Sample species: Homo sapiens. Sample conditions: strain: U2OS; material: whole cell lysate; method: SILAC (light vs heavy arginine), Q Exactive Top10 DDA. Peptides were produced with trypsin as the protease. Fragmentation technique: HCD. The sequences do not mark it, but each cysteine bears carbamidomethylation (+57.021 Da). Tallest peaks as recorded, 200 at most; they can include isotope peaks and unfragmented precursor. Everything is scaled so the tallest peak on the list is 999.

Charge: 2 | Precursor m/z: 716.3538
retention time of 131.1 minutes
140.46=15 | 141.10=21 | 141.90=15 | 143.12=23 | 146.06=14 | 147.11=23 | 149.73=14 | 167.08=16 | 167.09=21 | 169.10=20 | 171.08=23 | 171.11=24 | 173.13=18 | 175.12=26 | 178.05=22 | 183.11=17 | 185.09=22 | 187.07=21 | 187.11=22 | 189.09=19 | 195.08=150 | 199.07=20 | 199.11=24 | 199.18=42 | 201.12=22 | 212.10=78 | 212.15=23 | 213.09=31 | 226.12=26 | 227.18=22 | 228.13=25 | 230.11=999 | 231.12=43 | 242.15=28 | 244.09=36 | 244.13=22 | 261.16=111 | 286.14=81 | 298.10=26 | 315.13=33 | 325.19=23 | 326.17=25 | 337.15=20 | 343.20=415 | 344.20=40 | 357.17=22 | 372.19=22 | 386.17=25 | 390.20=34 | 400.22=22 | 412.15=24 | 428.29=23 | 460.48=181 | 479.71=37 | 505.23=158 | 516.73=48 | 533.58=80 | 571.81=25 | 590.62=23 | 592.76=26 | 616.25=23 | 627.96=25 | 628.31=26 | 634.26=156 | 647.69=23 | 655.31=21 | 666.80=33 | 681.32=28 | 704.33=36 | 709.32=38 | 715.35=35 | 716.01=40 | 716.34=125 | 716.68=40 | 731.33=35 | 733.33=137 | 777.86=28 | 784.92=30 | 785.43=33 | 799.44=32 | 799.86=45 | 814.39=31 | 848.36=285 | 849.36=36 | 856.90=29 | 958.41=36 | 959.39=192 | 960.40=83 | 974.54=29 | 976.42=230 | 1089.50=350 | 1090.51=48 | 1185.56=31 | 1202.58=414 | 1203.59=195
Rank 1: TQLLQDVQ(deam)DENK (confidence 0.99)
Monoisotopic mass: 1430.6889 Da
Mass error: +2.9 ppm
Intensity explained: 67%
Measured neutral mass: 1430.693 Da
Order not fixed by the main ion series: T1-Q2
Identified fragments:
m/z 147.11: y1 +K
m/z 261.16: y2 +N
m/z 390.20: y3 +E
m/z 505.23: y4 +D
m/z 634.26: y5 +Q(deam)
m/z 733.33: y6 +V
m/z 848.36: y7 +D
m/z 976.42: y8 +Q
m/z 1089.50: y9 +L
m/z 1202.58: y10 +L
m/z 230.11: b2 +TQ
m/z 343.20: b3 +L
m/z 244.13: y2-NH3
m/z 372.19: y3-H2O
m/z 616.25: y5-H2O
m/z 958.41: y8-H2O
m/z 959.39: y8-NH3
m/z 479.71: y8-H2O++
m/z 1185.56: y10-NH3
m/z 212.10: b2-H2O
m/z 213.09: b2-NH3
m/z 325.19: b3-H2O
m/z 326.17: b3-NH3
m/z 199.18: internal-LL-CO
m/z 227.18: internal-LL
m/z 242.15: internal-QL
m/z 244.09: internal-QD
m/z 357.17: internal-LQD
m/z 231.12: b2 iso1
m/z 344.20: b3 iso1
m/z 849.36: y7 iso1
m/z 1090.51: y9 iso1
m/z 1203.59: y10 iso1